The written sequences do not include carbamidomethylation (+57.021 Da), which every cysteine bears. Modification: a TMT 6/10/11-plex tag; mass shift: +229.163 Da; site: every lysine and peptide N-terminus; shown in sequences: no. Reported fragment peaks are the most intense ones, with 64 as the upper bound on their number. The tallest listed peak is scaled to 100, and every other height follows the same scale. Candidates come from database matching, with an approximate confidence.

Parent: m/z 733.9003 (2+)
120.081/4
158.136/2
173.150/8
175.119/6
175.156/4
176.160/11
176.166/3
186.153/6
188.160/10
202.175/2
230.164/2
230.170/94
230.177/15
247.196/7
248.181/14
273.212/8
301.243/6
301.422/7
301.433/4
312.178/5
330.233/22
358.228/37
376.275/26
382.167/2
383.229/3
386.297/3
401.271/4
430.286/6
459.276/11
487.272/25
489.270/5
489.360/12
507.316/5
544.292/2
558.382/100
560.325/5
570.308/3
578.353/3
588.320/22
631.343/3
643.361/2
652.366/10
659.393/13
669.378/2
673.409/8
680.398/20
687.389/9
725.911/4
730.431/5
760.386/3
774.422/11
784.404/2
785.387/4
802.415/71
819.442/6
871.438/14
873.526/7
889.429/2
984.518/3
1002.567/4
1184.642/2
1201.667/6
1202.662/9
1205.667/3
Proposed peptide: QMAAEEAMK (0.90)
Modifications: only the fixed ones
Theoretical neutral mass: 1465.7675 Da
Error: +12.7 ppm
Cleavages seen: 7 of 8
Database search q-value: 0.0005
Protein's organism: Mus musculus
Precursor neutral mass: 1465.786 Da
Peaks accounted for: y1 = 376.275 | y2 = 507.316 | y3 = 578.353 | b1 = 358.228 | b2 = 489.270 | b4 = 631.343 | b5 = 760.386 | b6 = 889.429 | a1 = 330.233 | tag ion = 230.170

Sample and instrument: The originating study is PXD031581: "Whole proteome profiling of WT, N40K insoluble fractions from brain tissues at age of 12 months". Source species: Mus musculus. Sample conditions: run type: fraction series; material: hippocampus; time: 12 months of age; extract: RIPA-insoluble fraction (8 M urea, 2% SDS); tmt mix: wild type and N40K transgenic; fraction: 33. The peptides come from proteins digested with trypsin. Mass spectrometer Q Exactive HF, fragmentation HCD.